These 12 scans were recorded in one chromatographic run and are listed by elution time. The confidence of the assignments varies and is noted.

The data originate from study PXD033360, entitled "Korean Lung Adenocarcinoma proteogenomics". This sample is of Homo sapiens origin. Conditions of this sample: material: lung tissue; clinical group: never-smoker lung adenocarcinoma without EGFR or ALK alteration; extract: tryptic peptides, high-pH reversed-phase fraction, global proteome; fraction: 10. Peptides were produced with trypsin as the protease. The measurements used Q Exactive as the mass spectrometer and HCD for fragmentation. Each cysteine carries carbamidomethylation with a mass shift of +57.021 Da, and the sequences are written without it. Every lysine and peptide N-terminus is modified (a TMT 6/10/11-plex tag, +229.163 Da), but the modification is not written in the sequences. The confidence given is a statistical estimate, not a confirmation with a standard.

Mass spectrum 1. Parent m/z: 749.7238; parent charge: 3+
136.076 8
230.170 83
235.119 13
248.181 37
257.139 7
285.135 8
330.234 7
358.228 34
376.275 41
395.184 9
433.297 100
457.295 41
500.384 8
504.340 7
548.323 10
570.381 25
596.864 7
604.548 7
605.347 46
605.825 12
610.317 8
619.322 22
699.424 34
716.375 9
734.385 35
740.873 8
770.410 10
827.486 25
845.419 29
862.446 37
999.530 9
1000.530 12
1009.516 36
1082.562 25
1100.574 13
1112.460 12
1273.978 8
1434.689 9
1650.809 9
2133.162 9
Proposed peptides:
1. QVIEQN[+0.9840]GTHFQEGDGK as its M+1 isotope, good
Explained peaks: 230.170 cleaved tag; 257.139 HF-CO internal; 285.135 HF internal; 330.234 a1; 358.228 b1; 376.275 y1; 433.297 y2; 457.295 b2; 548.323 y3; 570.381 b3; 605.347 y4; 610.317 b9-H2O^2; 619.322 b9^2; 699.424 b4; 716.375 y5-H2O; 734.385 y5; 827.486 b5; 845.419 y6-NH3; 862.446 y6; 999.530 b7; 1000.530 b7 13C; 1009.516 y7; 1082.562 b8-H2O; 1100.574 b8

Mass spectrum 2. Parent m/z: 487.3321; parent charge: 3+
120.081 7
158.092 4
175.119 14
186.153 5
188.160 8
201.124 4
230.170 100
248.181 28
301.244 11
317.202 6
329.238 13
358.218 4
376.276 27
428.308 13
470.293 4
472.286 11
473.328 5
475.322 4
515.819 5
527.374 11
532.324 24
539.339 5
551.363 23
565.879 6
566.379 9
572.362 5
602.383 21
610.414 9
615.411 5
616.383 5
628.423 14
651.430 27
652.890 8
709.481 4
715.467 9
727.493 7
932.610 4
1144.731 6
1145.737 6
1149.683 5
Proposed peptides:
1. VVVTVISRK as its M+1 isotope, firm
Explained peaks: 230.170 cleaved tag; 301.244 a1; 329.238 b1; 376.276 y1; 428.308 b2; 527.374 b3; 565.879 y8^2; 566.379 y8^2 13C; 602.383 y3-NH3; 610.414 b4-H2O; 628.423 b4; 709.481 b5-H2O; 715.467 y4-NH3; 727.493 b5; 932.610 y6

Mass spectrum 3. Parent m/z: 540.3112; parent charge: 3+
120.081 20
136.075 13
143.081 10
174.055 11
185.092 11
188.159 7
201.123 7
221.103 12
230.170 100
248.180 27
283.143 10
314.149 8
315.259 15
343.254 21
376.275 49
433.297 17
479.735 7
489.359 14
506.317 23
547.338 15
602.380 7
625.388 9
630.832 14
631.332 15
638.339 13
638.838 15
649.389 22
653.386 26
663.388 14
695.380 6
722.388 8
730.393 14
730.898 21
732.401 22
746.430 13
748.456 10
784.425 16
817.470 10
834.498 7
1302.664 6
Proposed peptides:
1. IYFMAGSSRK as its M+1 isotope, firm
Explained peaks: 120.081 immonium F; 136.075 immonium Y; 230.170 cleaved tag; 315.259 a1; 343.254 b1; 376.275 y1; 506.317 b2; 602.380 y3-NH3; 625.388 a3; 638.339 y9^2; 638.838 y9^2 13C; 653.386 b3; 746.430 y5-NH3; 784.425 b4; 817.470 y6-NH3; 834.498 y6

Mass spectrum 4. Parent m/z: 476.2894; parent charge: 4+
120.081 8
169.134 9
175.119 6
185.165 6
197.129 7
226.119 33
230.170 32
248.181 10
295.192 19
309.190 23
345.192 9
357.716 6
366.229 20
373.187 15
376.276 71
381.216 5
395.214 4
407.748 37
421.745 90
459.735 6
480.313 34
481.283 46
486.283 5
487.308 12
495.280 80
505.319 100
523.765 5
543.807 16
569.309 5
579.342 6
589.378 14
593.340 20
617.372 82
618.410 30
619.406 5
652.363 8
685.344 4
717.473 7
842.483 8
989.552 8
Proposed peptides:
1. HLHPQFPVVIEK, firm
Explained peaks: 120.081 immonium F; 169.134 PV-CO internal; 197.129 PV internal; 226.119 PQ internal; 230.170 cleaved tag; 309.190 b3^2; 357.716 b4^2; 373.187 PQF internal; 376.276 y1; 421.745 b5^2; 480.313 b2; 487.308 y2-H2O; 495.280 b6^2; 505.319 y2; 543.807 b7^2; 569.309 PQFPV internal; 589.378 a3; 593.340 b8^2; 617.372 b3; 717.473 y4; 842.483 b5; 989.552 b6

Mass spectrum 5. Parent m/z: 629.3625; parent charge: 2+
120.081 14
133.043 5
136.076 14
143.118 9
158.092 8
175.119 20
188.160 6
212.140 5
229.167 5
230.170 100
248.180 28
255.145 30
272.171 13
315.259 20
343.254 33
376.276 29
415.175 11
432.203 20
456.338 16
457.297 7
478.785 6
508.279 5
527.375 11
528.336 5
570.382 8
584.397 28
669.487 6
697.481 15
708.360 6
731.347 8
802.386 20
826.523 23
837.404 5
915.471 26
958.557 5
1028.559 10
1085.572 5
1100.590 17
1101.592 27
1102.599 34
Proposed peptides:
1. LLAGIECPR, firm
Explained peaks: 133.043 immonium C(cam); 158.092 y1-NH3; 175.119 y1; 230.170 cleaved tag; 255.145 y2-NH3; 272.171 y2; 315.259 a1; 343.254 b1; 415.175 y3-NH3; 432.203 y3; 456.338 b2; 527.375 b3; 584.397 b4; 669.487 a5; 697.481 b5; 731.347 y6; 802.386 y7; 826.523 b6; 915.471 y8

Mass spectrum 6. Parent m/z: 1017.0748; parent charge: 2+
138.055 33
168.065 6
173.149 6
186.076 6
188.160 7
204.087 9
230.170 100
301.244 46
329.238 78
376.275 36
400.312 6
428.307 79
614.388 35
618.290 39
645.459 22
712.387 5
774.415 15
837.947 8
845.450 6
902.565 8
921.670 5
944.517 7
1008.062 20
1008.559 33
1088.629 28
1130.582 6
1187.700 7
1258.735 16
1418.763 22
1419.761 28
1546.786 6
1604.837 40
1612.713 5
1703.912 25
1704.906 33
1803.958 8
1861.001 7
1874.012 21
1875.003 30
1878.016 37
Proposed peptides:
1. VVWCAVGEQELRK as its M+1 isotope, firm
Explained peaks: 230.170 cleaved tag; 301.244 a1; 329.238 b1; 376.275 y1; 400.312 a2; 428.307 b2; 614.388 b3; 645.459 y3; 774.415 b4; 845.450 b5; 902.565 y5; 944.517 b6; 1008.062 precursor-NH3^2; 1008.559 precursor-NH3^2 13C; 1088.629 y7; 1130.582 b8; 1187.700 y8; 1258.735 y9; 1418.763 y10; 1419.761 y10 13C; 1604.837 y11; 1703.912 y12; 1704.906 y12 13C

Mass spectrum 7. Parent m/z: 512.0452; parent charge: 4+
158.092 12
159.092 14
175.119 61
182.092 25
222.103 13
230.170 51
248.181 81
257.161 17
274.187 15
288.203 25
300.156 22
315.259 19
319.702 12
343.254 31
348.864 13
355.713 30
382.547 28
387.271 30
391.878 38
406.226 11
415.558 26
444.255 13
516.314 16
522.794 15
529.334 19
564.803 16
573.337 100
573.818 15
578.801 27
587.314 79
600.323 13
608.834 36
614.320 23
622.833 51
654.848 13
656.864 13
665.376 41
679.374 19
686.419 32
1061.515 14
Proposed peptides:
1. FRPREEEALLGEIVR as its M+2 isotope, firm
Explained peaks: 158.092 y1-NH3; 175.119 y1; 230.170 cleaved tag; 257.161 y2-NH3; 274.187 y2; 300.156 LGE internal; 348.864 b6^3; 387.271 y3; 391.878 b7^3; 415.558 b8^3; 516.314 y4; 522.794 b6^2; 573.337 y5; 578.801 b7-NH3^2; 587.314 b7^2; 614.320 b8-NH3^2; 622.833 b8^2; 679.374 b9^2; 686.419 y6

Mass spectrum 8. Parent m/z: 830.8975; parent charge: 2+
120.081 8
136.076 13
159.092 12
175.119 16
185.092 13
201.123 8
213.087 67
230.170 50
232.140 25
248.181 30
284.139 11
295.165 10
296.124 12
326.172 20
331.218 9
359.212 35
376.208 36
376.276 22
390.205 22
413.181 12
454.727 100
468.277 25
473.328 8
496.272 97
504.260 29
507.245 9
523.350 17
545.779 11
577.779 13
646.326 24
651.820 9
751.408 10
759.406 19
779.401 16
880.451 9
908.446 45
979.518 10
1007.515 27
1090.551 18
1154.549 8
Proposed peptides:
1. EHPWEVM[+15.9949]PDLY, firm
Explained peaks: 136.076 immonium Y; 159.092 immonium W; 185.092 PD-CO internal; 213.087 PD internal; 230.170 cleaved tag; 284.139 PW internal; 295.165 y2; 326.172 PDL internal; 331.218 a1; 359.212 b1; 413.181 PWE internal; 454.727 b5^2; 468.277 a2; 496.272 b2; 504.260 b6^2; 507.245 y4; 577.779 b7^2; 751.408 a4; 779.401 b4; 880.451 a5; 908.446 b5; 979.518 a6; 1007.515 b6; 1090.551 b7-CH4SO; 1154.549 b7

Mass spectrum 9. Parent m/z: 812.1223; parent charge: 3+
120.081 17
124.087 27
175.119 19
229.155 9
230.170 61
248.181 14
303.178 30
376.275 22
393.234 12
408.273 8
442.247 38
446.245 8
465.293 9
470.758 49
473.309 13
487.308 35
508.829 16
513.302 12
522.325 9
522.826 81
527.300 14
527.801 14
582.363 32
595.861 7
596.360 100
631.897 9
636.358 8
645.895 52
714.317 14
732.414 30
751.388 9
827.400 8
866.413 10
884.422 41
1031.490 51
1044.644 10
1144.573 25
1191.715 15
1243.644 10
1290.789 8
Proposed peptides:
1. KVEGTAFVIFGIQD[-18.0106]GEQR, fair
2. KVEGTAFVIFGIQDGE[-18.0106]QR, speculative
The fragments leave the site open.
Explained peaks, taking the likeliest candidate: 120.081 immonium F; 175.119 y1; 230.170 cleaved tag; 303.178 y2; 408.273 b3^2; 487.308 b5^2; 522.826 b6^2; 596.360 b7^2; 645.895 b8^2; 714.317 y6; 827.400 y7; 866.413 y8-H2O; 884.422 y8; 1031.490 y9; 1044.644 b6; 1144.573 y10; 1191.715 b7; 1243.644 y11; 1290.789 b8

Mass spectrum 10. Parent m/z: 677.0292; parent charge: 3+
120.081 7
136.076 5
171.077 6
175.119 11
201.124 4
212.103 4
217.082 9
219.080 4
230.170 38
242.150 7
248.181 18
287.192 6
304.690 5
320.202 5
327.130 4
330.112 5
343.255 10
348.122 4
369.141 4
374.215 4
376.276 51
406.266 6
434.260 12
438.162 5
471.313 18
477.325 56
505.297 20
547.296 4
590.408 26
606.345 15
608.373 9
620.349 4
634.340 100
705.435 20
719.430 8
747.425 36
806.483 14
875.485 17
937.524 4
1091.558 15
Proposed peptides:
1. GFAELQTDMTDLTK as its M+1 isotope, firm
Explained peaks: 120.081 immonium F; 217.082 TD internal; 230.170 cleaved tag; 242.150 LQ internal; 287.192 b1; 330.112 TDM-H2O internal; 348.122 TDM internal; 376.276 y1; 406.266 a2; 434.260 b2; 477.325 y2; 505.297 b3; 590.408 y3; 606.345 a4; 634.340 b4; 705.435 y4; 719.430 a5; 747.425 b5; 806.483 y5; 875.485 b6; 937.524 y6; 1091.558 b8

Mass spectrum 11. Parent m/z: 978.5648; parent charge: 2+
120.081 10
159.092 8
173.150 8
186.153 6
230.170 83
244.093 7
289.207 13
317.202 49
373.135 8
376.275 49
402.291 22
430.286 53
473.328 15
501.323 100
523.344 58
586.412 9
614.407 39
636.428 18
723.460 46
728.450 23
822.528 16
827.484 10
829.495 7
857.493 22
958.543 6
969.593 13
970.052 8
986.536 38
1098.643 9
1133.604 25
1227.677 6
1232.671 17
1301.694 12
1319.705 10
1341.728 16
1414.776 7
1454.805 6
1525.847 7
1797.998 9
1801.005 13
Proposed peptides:
1. SLAINEEFVSIFK as its M+1 isotope, firm
Explained peaks: 120.081 immonium F; 230.170 cleaved tag; 244.093 NE internal; 289.207 a1; 317.202 b1; 373.135 NEE internal; 376.275 y1; 402.291 a2; 430.286 b2; 473.328 a3; 501.323 b3; 523.344 y2; 586.412 a4; 614.407 b4; 636.428 y3; 723.460 y4; 728.450 b5; 822.528 y5; 829.495 a6; 857.493 b6; 958.543 a7; 969.593 y6; 986.536 b7; 1098.643 y7; 1133.604 b8; 1227.677 y8; 1232.671 b9; 1301.694 b10-H2O; 1319.705 b10; 1341.728 y9; 1414.776 b11-H2O; 1454.805 y10; 1525.847 y11

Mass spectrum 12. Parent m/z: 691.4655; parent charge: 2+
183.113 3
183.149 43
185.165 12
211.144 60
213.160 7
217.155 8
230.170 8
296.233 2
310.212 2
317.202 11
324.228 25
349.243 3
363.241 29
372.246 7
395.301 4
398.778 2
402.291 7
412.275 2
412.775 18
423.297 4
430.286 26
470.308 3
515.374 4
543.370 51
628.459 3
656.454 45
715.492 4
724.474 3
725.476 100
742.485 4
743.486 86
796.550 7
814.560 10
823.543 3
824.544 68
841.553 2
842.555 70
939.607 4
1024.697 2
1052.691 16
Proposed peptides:
1. SILLSVPLLVV, firm
Explained peaks: 183.149 PL-CO internal; 185.165 LV-CO internal; 211.144 PL internal; 213.160 LV internal; 217.155 y2; 230.170 cleaved tag; 310.212 VPL internal; 317.202 b1; 324.228 PLL internal; 402.291 a2; 412.275 b2-H2O; 423.297 VPLL internal; 430.286 b2; 515.374 a3; 543.370 b3; 628.459 a4; 656.454 b4; 715.492 a5; 725.476 b5-H2O; 743.486 b5; 814.560 a6; 824.544 b6-H2O; 842.555 b6; 939.607 b7; 1024.697 a8; 1052.691 b8